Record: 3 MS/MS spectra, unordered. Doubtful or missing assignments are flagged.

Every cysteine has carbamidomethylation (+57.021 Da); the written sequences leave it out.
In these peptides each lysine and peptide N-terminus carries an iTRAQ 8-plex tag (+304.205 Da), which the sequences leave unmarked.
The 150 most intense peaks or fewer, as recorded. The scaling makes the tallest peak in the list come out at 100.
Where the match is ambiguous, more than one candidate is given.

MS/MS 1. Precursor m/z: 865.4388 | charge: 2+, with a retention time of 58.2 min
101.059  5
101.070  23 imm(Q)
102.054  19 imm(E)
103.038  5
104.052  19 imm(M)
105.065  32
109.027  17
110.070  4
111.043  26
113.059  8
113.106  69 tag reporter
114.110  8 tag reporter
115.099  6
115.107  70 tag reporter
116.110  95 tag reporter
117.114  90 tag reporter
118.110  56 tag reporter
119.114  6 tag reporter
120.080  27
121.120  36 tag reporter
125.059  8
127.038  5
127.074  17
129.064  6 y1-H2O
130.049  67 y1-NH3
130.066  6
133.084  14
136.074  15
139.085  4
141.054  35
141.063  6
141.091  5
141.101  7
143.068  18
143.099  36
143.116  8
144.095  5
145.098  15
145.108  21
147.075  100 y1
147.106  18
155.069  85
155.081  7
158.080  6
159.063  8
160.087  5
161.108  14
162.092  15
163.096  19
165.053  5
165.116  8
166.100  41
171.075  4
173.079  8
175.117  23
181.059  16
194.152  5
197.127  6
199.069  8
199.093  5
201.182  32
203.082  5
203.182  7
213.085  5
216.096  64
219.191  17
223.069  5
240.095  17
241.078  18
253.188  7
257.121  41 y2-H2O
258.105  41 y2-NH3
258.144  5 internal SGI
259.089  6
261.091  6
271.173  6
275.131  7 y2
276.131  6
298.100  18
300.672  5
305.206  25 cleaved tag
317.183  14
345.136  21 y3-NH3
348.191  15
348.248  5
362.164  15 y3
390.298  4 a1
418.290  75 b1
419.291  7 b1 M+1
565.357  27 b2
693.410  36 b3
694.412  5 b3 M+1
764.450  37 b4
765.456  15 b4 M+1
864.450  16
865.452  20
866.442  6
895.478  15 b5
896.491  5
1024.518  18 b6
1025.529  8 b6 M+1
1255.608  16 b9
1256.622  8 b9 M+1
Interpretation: IFQAMESSGISQQ (confidence 0.99)
Error: -1.7 ppm
Precursor neutral mass: 1728.863 Da

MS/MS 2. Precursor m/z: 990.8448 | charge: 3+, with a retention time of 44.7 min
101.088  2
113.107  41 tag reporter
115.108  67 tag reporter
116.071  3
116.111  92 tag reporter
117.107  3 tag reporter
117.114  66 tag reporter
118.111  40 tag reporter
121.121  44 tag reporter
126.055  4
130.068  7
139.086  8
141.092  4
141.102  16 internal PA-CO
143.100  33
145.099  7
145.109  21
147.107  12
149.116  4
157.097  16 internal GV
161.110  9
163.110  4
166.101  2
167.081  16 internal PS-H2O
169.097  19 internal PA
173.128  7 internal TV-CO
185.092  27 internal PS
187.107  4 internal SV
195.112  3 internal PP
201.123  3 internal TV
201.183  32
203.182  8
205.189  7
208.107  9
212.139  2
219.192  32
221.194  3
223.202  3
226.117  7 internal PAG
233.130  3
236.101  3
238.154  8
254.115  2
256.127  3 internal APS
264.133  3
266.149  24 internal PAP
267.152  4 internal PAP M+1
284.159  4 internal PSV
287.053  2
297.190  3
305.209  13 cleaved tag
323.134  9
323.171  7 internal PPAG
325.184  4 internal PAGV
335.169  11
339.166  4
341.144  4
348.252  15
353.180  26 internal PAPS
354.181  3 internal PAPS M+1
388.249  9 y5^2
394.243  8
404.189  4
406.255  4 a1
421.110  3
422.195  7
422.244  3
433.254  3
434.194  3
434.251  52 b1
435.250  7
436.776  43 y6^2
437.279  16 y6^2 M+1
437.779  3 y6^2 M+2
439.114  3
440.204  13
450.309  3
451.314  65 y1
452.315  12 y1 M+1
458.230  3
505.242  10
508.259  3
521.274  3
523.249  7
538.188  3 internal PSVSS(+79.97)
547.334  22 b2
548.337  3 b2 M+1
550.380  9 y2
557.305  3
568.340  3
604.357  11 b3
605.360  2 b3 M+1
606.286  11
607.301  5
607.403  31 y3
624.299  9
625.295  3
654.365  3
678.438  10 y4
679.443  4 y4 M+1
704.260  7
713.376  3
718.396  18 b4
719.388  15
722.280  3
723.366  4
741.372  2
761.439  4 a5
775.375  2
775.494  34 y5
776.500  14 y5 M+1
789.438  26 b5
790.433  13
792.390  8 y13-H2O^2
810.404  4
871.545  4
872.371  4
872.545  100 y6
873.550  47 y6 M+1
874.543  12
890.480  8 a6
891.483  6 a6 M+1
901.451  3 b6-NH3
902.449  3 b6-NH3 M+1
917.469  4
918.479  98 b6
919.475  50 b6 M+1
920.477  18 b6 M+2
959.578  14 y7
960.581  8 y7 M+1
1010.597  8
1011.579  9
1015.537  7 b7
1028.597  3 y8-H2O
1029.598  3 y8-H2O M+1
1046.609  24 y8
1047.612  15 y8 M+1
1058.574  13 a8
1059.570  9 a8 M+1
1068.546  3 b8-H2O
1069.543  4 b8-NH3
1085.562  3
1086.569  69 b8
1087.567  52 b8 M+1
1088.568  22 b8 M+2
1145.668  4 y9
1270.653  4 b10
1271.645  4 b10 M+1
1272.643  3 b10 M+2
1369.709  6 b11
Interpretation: ELGNAEPAPSVSS(+79.97)TTVSSPPAGVK (confidence 0.30) or ELGNAEPAPSVS(+79.97)STTVSSPPAGVK (confidence 0.30) or ELGNAEPAPSVSST(+79.97)TVSSPPAGVK (confidence 0.20) or ELGNAEPAPSVSSTT(+79.97)VSSPPAGVK (confidence 0.15)
Too few site-determining ions to place the modification firmly.
Precursor neutral mass: 2969.513 Da

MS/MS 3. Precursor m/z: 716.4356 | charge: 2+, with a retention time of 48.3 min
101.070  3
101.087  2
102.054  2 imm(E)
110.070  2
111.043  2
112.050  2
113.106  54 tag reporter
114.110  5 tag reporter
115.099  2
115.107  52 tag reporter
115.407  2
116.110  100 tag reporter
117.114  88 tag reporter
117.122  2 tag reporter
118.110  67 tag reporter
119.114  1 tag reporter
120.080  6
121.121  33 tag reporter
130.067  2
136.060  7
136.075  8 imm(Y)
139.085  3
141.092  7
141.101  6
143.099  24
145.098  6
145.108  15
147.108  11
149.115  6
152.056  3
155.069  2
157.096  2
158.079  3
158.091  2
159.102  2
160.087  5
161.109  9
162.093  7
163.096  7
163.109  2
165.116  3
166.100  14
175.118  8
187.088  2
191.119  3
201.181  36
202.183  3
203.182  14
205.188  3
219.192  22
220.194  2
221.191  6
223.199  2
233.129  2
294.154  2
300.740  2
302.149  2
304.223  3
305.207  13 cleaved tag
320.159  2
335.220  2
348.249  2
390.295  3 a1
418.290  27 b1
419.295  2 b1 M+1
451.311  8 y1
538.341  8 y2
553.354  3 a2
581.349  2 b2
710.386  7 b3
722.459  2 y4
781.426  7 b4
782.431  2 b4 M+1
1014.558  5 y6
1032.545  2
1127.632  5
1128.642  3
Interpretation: LYEAISK (confidence 0.99)
Error: -1.9 ppm
Precursor neutral mass: 1430.857 Da

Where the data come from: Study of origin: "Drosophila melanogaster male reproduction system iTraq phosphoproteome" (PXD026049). The sample under study is from Drosophila melanogaster. The study asks how Wolbachia (wMel) infection changes the phosphoproteome of the male reproductive system of Drosophila melanogaster, in relation to spermatogenesis. Male reproductive systems from Wolbachia-infected flies and uninfected (Wolbachia-free) flies were compared in three biological replicates each using iTRAQ labelling and phosphopeptide enrichment. The sample: material: male reproductive system (testis, accessory gland, ejaculatory duct, ejaculatory bulb); extract: TiO2 phosphopeptide enrichment; mixed conditions: Wolbachia wMel-infected and uninfected males, 3 replicates each. Proteolysis was carried out with trypsin. Tandem mass spectra were obtained on Q Exactive HF by means of HCD fragmentation.